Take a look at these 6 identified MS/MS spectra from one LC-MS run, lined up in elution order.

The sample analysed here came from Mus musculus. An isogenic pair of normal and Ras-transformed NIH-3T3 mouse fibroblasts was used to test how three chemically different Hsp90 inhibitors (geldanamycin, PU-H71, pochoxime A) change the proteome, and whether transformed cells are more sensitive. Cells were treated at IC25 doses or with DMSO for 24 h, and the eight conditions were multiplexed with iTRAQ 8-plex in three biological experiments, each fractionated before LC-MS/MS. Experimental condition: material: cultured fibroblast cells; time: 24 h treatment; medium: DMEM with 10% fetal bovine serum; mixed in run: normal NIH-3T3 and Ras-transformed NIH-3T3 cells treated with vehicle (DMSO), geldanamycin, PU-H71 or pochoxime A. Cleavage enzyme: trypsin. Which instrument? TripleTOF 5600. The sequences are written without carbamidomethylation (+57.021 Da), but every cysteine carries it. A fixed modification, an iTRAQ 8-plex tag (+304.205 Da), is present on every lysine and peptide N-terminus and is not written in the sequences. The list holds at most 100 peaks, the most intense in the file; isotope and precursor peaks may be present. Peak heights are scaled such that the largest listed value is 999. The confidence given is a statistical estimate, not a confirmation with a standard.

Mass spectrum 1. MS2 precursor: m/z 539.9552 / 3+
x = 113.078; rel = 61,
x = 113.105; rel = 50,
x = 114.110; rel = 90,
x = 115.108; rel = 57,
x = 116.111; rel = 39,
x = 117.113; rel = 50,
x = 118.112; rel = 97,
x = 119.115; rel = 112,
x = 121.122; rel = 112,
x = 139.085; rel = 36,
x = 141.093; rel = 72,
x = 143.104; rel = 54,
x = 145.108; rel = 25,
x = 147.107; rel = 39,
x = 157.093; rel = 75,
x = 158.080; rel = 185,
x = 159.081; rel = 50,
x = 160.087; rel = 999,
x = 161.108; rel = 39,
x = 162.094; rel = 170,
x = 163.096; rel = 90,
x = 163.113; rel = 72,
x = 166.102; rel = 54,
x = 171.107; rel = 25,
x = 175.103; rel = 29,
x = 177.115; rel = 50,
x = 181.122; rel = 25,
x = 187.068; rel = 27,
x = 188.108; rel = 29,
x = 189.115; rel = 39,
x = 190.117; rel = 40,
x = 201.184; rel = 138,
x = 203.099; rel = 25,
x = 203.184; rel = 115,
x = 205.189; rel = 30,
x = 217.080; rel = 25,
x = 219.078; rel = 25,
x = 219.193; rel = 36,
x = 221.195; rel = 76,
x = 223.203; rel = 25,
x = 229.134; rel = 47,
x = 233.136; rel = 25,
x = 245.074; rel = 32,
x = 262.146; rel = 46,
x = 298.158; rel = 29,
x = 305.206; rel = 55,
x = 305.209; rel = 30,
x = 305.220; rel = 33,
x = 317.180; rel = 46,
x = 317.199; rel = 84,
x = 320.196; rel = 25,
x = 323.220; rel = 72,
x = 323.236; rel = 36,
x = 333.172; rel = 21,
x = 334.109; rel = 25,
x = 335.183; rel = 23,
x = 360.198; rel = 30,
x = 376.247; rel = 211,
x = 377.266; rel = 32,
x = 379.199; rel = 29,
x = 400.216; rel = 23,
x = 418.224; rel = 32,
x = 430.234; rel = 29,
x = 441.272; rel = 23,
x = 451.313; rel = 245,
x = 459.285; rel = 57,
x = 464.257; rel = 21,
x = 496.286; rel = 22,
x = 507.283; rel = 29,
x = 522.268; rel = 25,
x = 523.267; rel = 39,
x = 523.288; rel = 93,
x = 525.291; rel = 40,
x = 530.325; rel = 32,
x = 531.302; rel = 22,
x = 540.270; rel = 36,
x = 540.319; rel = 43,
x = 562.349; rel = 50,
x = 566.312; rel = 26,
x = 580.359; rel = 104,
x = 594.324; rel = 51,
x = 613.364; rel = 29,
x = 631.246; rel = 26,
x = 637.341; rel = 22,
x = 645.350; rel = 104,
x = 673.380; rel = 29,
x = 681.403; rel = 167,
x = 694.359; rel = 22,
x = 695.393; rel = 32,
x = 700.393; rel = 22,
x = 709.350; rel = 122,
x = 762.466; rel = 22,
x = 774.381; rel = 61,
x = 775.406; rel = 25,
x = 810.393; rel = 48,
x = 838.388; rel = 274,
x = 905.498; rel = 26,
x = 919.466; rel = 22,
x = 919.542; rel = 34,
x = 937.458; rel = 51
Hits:
1) AM(+15.99)ADEVTEK 99%
Calculated monoisotopic mass: 1616.8541 Da
Order taken from the database: none
Peak labels: b5 838.388 | y1 451.313 | b1 376.247 | y3 681.403 | b4 709.350 | reporter 121.122 | reporter 119.115 | y2 580.359 | b4-CH4SO 645.350 | reporter 118.112 | b2 523.288 | reporter 114.110 | reporter 115.108 | b2-CH4SO 459.285 | b3 594.324 | b6 937.458 | reporter 117.113 | y2-H2O 562.349 | reporter 113.105 | a5 810.393 | reporter 116.111 | b3-CH4SO 530.325 | tag ion 305.209 | b6-H2O 919.466 | y4-H2O 762.466

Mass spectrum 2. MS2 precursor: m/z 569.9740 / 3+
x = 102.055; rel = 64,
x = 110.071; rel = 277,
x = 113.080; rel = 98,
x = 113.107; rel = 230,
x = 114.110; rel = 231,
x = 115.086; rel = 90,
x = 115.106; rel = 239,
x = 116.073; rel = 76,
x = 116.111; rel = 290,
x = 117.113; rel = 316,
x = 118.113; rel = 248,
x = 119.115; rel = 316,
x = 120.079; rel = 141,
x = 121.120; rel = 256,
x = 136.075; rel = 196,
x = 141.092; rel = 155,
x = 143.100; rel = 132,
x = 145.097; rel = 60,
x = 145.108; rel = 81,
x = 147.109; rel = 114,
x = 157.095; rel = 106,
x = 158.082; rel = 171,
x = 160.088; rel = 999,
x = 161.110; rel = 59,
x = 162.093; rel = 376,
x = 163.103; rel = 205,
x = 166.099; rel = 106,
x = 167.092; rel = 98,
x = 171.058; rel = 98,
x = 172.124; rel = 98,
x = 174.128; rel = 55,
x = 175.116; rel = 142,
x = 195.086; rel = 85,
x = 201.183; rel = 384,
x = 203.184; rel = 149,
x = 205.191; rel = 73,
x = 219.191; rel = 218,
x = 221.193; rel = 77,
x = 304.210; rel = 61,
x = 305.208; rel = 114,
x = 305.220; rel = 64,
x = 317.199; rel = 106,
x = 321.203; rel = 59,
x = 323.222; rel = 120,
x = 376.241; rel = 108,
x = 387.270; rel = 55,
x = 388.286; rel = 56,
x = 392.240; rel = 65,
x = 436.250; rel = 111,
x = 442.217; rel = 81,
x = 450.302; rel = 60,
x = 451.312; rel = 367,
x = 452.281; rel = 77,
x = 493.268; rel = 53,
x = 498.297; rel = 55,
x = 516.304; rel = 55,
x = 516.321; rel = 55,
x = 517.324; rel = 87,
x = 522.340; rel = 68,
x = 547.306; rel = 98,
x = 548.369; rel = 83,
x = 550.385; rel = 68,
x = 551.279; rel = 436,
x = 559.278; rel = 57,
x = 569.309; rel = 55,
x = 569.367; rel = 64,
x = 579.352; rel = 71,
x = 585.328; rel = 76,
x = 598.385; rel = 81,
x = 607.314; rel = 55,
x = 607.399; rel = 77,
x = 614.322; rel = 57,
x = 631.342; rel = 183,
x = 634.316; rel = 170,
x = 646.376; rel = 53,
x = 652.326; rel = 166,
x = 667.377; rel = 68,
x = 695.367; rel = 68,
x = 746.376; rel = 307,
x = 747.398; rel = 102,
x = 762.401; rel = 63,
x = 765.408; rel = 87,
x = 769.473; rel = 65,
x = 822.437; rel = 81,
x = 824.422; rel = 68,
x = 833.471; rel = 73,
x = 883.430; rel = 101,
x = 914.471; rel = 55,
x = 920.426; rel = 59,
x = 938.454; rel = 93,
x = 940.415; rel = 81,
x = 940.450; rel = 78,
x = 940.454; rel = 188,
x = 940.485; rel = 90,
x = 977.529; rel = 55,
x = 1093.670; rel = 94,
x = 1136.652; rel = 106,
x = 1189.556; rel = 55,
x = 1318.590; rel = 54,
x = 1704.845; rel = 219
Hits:
1) FNEENYGVK 90%
Calculated monoisotopic mass: 1706.9089 Da
Order taken from the database: N2-E3
Peak labels: y1 451.312 | reporter 117.113 | reporter 119.115 | reporter 116.111 | reporter 121.120 | reporter 118.113 | reporter 115.106 | reporter 114.110 | reporter 113.107 | immonium Y 136.075 | b5 938.454 | y3 607.399 | b1 452.281 | b3 695.367 | y2 550.385 | a3 667.377 | b4 824.422 | immonium E 102.055 | y3++ 304.210 | b5-H2O 920.426

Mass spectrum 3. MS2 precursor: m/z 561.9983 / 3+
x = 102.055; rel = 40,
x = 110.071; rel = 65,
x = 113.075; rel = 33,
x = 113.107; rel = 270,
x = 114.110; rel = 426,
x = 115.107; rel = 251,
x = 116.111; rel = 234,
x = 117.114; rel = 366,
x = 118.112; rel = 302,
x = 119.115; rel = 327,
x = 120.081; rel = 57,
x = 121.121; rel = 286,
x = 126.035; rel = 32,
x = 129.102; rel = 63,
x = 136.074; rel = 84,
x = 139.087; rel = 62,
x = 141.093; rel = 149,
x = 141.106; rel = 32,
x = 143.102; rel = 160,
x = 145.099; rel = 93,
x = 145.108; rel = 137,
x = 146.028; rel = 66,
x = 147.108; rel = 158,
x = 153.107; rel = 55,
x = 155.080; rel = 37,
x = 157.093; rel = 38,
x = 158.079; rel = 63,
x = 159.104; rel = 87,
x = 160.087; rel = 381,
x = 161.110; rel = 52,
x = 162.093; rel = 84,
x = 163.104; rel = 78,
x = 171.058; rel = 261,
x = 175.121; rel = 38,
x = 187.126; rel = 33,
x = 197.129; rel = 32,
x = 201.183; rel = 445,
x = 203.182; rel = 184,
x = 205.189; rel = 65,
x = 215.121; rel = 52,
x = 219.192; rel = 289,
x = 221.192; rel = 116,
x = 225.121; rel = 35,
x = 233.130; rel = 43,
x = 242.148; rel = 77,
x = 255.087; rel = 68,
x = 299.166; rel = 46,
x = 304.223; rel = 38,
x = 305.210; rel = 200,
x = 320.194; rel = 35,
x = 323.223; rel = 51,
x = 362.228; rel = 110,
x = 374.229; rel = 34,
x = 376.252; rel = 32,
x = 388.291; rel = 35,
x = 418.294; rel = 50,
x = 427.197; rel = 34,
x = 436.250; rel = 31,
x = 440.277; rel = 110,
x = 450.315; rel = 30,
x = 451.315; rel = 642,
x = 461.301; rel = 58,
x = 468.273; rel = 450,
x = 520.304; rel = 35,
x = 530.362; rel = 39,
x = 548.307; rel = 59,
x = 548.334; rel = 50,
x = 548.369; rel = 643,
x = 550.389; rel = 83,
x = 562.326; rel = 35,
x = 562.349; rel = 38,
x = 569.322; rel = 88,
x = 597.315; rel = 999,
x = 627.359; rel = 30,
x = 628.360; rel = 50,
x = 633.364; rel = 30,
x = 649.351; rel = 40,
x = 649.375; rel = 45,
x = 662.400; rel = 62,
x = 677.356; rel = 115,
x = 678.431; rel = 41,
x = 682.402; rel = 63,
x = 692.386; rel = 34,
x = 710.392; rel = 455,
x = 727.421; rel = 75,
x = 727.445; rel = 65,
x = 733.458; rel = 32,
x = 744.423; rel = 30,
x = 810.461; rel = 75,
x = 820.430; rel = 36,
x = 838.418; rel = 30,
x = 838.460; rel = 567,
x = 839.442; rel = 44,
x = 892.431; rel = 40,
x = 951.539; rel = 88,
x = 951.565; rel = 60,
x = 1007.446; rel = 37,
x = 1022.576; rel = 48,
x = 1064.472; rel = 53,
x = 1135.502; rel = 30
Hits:
1) YELQLANPK 99%
Calculated monoisotopic mass: 1682.9817 Da
Order taken from the database: none
Peak labels: b2 597.315 | y2 548.369 | y1 451.315 | b4 838.460 | b3 710.392 | b1 468.273 | reporter 114.110 | reporter 117.114 | reporter 119.115 | reporter 118.112 | reporter 121.121 | reporter 113.107 | reporter 115.107 | reporter 116.111 | tag ion 305.210 | a1 440.277 | b5 951.539 | a2 569.322 | immonium Y 136.074 | LQ internal 242.148 | a4 810.461 | a3 682.402 | b6 1022.576 | immonium E 102.055 | b3-H2O 692.386

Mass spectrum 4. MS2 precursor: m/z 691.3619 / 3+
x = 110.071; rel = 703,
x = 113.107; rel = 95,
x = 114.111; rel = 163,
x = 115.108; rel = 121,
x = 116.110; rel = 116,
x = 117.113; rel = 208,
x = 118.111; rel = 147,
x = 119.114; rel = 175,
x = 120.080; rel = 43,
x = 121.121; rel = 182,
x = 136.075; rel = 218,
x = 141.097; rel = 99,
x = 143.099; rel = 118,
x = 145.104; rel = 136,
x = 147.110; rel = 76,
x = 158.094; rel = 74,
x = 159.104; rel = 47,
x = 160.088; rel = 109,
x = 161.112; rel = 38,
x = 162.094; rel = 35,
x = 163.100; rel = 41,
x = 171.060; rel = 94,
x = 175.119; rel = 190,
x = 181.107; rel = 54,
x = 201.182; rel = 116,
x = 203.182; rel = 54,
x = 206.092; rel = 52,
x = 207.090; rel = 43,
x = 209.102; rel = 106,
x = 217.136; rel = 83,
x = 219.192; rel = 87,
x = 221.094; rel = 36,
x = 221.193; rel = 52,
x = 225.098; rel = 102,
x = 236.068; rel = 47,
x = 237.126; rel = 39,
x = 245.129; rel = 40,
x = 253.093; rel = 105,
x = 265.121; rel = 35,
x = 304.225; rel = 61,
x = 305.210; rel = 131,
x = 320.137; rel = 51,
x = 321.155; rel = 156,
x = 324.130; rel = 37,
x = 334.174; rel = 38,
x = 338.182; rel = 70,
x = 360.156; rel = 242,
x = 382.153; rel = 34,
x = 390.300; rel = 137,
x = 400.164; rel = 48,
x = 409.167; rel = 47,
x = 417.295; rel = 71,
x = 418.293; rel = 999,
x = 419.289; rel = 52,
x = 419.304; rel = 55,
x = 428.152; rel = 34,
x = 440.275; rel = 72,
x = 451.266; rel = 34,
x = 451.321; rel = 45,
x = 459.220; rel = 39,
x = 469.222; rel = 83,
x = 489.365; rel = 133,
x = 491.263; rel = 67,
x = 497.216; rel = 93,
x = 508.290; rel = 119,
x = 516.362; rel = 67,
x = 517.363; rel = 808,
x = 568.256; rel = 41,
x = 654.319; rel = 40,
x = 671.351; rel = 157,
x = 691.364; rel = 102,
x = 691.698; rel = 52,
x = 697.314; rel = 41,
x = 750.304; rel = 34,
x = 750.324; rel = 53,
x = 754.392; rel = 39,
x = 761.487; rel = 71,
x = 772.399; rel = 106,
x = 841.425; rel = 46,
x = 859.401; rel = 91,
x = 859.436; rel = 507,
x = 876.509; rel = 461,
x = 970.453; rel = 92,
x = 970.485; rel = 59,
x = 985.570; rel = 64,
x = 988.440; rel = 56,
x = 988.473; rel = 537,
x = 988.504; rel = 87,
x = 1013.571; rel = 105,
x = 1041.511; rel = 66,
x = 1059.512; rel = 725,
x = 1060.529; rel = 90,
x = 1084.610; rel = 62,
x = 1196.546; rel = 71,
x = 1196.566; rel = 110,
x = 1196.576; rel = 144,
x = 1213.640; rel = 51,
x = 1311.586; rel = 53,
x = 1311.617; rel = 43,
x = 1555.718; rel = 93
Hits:
1) LVPFDHAESTYGLYR 99%
Calculated monoisotopic mass: 2071.0681 Da
Order taken from the database: P3-F4
Peak labels: b1 418.293 | b2 517.363 | y9 1059.512 | immonium H 110.071 | y8 988.473 | y7 859.436 | b5 876.509 | PFD internal 360.156 | immonium Y 136.075 | reporter 117.113 | y1 175.119 | reporter 121.121 | reporter 119.114 | reporter 114.111 | y5 671.351 | y2-NH3 321.155 | reporter 118.111 | a1 390.300 | a2 489.365 | tag ion 305.210 | reporter 115.108 | y4 508.290 | reporter 116.110 | y10 1196.566 | y6 772.399 | HA internal 209.102 | DH internal 253.093 | b6 1013.571 | DH-CO internal 225.098 | parent+++ 691.364 | reporter 113.107 | y13 1555.718 | PFDH internal 497.216 | y8-H2O 970.453 | y1-NH3 158.094 | b4 761.487 | y2 338.182 | y4-NH3 491.263 | a6 985.570 | b7 1084.610 | HA-CO internal 181.107 | y11 1311.586 | parent+++ isotope 691.698 | b8 1213.640 | FDH internal 400.164 | y7-H2O 841.425 | y5-NH3 654.319 | PF internal 245.129 | y6-H2O 754.392 | YGL internal 334.174 | DHA internal 324.130 | YG internal 221.094 | y3 451.266

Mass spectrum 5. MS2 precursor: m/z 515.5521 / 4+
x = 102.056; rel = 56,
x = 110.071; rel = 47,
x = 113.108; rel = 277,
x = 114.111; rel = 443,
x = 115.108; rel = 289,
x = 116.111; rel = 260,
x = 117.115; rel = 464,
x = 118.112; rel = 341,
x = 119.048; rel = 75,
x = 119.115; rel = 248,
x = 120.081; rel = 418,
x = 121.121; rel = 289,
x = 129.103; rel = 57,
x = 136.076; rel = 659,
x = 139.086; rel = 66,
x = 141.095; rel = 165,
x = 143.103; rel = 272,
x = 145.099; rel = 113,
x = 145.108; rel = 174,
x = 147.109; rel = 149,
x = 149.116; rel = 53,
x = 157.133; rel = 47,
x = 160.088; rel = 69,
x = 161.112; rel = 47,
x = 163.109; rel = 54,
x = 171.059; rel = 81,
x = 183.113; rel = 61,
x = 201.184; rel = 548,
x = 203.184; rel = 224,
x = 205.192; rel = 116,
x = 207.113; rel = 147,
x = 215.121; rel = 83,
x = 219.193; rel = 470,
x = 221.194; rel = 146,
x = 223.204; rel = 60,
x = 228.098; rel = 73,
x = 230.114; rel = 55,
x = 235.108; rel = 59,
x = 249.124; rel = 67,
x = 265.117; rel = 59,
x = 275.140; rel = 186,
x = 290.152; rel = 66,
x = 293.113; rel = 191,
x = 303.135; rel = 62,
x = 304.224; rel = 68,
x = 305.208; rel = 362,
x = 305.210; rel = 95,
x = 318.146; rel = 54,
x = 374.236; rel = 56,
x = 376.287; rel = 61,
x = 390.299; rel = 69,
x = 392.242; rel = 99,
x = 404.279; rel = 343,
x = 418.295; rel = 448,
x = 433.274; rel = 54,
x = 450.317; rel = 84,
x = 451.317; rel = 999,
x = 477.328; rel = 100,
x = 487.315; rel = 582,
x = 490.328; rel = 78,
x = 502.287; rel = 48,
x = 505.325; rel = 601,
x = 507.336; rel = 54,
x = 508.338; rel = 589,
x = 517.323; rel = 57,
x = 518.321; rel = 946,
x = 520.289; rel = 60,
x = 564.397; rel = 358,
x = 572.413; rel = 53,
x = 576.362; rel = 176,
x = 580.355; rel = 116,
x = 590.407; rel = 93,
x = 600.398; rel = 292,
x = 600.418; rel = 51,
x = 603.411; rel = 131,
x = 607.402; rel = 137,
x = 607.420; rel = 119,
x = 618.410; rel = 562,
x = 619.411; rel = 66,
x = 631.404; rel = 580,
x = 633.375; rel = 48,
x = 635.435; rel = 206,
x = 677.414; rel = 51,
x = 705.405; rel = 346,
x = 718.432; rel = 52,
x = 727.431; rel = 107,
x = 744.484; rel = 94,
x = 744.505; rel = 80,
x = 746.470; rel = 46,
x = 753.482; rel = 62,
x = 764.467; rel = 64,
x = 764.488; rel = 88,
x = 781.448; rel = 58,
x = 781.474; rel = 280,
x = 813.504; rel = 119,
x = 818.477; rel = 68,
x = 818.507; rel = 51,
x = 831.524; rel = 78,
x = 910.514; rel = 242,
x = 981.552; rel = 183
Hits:
1) VNLLSFTGSTQVGK 99%
Calculated monoisotopic mass: 2058.1935 Da
Order taken from the database: F6-Q11
Peak labels: y1 451.317 | b2 518.321 | y2 508.338 | b3 631.404 | reporter 117.115 | reporter 114.111 | b1 404.279 | reporter 118.112 | reporter 115.108 | reporter 121.121 | reporter 113.108 | reporter 116.111 | reporter 119.115 | y3 607.402 | a3 603.411 | b5-H2O 813.504 | tag ion 305.210 | b4 744.484 | a2 490.328 | b5 831.524 | a1 376.287 | y4-NH3 718.432 | y5-H2O 818.507

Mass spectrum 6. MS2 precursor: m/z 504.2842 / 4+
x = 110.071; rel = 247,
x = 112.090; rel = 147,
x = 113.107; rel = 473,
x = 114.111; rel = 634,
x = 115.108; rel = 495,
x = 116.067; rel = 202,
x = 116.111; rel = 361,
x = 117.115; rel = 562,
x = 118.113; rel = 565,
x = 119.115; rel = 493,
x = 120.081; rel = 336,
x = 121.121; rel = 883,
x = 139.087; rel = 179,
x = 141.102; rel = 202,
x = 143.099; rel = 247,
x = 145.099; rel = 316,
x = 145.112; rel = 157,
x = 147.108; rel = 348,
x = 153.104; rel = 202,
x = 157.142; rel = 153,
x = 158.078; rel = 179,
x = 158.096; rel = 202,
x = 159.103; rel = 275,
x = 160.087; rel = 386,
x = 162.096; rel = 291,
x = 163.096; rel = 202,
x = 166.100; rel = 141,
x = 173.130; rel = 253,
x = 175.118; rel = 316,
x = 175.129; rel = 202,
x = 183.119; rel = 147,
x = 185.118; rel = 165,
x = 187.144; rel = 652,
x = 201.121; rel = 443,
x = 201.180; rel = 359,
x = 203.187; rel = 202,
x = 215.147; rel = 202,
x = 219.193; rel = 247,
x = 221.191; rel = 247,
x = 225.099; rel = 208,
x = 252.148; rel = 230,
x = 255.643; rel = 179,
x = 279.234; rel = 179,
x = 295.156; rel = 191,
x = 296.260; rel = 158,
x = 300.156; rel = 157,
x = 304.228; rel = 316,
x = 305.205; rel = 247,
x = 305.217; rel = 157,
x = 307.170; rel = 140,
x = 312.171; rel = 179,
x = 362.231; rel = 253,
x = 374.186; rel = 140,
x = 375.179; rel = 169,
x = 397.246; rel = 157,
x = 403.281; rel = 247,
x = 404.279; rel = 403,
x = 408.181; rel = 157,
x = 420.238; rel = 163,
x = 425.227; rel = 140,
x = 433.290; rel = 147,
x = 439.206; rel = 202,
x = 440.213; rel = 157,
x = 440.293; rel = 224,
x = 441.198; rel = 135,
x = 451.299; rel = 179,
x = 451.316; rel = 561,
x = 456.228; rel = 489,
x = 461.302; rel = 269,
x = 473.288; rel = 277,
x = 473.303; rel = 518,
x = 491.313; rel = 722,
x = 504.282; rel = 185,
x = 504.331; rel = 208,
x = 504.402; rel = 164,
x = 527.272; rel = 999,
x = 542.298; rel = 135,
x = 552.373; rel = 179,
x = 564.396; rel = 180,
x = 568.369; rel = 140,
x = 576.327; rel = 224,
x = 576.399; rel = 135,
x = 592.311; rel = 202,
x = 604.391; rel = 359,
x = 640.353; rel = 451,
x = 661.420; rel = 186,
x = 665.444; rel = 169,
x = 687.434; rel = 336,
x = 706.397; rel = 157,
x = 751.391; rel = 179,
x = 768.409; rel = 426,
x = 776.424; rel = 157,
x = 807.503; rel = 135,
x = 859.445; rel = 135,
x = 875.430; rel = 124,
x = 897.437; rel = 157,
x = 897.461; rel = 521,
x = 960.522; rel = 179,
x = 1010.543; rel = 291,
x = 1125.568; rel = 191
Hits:
1) VSLTLADLEQLAGSHR 99%
Calculated monoisotopic mass: 2013.1162 Da
Order taken from the database: T4-A6, G13-H15
Peak labels: y5 527.272 | reporter 121.121 | b2 491.313 | reporter 114.111 | reporter 118.113 | reporter 117.115 | y8 897.461 | b2-H2O 473.303 | reporter 115.108 | reporter 119.115 | y4 456.228 | reporter 113.107 | y6 640.353 | y7 768.409 | b1 404.279 | reporter 116.111 | b3 604.391 | b4-H2O 687.434 | y1 175.118 | y9 1010.543 | immonium H 110.071 | y4-NH3 439.206 | y2-NH3 295.156 | y10 1125.568 | y6-NH3++ 312.171 | y7-NH3 751.391 | LAD internal 300.156 | a3 576.399